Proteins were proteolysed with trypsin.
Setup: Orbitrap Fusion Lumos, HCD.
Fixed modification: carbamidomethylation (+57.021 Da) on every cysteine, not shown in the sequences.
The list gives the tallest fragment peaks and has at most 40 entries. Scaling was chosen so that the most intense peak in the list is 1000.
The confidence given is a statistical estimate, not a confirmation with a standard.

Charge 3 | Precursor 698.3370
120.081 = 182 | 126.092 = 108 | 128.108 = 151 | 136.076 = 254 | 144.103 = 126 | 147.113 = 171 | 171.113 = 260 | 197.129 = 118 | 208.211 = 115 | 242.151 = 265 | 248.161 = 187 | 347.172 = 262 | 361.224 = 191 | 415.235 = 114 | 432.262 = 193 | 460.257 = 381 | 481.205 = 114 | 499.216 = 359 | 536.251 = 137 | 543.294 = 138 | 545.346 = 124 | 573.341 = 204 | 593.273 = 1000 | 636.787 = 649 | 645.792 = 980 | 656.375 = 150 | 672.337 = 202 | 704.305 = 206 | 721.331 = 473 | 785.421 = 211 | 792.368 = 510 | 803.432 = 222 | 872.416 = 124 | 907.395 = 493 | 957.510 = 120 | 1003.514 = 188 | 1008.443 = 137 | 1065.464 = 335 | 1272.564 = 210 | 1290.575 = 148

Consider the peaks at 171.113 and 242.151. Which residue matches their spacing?
The spacing comes out at 71.038. That corresponds to alanine (A), residue mass 71.037.

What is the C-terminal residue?
Lysine [K].

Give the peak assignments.
imm(F) 120.081
y1 147.113
b2 171.113
b3 242.151
y2 248.161
int GAFA 347.172
a5 432.262
b5 460.257
int PGAGTD 499.216
y4 536.251
a6 545.346
b6 573.341
y5 593.273
y13-18^2 636.787
y13^2 645.792
b7-18 656.375
y6-17 704.305
y6 721.331
b8-18 785.421
y7 792.368
b8 803.432
y8 907.395
b10 957.510
y9 1008.443
y10 1065.464
y13-18 1272.564
y13 1290.575

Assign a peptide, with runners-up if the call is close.
LGAFALTEPGAGTDAQGCQTK [near certain, 99%]

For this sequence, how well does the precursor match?
The mass error is -0.2 ppm, as the calculated m/z is 698.3371.

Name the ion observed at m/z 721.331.
The m/z 721.331 peak is y6, meaning the last 6 residues (QGCQTK), charge 1+.

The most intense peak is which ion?
At m/z 593.273: y5, corresponding to the last 5 residues (GCQTK), charge 1+.

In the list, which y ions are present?
y1, y2, y4, y5, y6, y7, y8, y9, y10 and y13.